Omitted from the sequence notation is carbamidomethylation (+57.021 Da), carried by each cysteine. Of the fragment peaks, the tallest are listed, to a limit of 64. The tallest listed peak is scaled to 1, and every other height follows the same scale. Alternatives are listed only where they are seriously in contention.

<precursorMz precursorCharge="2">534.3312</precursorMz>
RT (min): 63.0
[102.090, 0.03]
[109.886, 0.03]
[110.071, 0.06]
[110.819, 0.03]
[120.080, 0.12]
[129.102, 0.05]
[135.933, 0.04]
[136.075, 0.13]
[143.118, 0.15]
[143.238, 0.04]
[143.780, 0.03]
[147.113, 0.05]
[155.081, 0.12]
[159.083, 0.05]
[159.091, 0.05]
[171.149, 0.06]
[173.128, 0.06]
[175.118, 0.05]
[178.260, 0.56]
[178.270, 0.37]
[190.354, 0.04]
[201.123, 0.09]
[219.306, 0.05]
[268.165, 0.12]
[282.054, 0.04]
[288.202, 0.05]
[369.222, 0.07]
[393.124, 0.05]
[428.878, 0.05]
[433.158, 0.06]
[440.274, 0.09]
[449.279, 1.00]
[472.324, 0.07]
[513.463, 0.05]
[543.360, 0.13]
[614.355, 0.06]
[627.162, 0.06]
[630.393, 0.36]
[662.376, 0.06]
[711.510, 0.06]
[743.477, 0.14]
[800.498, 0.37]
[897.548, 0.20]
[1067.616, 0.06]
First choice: GLPGLSAALLR
Probability correct: 0.99
Chemical formula: C48H86N14O13
Precursor error: -1.9 ppm
Intensity explained: 56%
Backbone bonds with an ion: 8 of 10
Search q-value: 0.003
Source protein: Succinate-semialdehyde dehydrogenase (ALDH5A1, A0A096NLC1)
Location: 50-60
Termini: one end was not made by the enzyme
Residues the ladder does not order: G1-L2, A8-L9
Fragment matches: 143.12 -> a2, 155.08 -> int(PG), 173.13 -> int(LS-CO), 175.12 -> y1, 201.12 -> int(LS), 268.17 -> b3, 288.20 -> y2, 440.27 -> y9-H2O++, 449.28 -> y9++, 472.32 -> y4, 543.36 -> y5, 630.39 -> y6, 743.48 -> y7, 800.50 -> y8, 897.55 -> y9

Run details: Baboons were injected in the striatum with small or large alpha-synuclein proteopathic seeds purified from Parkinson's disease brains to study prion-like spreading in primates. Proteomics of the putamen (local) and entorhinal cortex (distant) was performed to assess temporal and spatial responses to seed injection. Sample details: organism: Papio (baboon). Digested with trypsin. Acquisition: HCD on Orbitrap Fusion Lumos.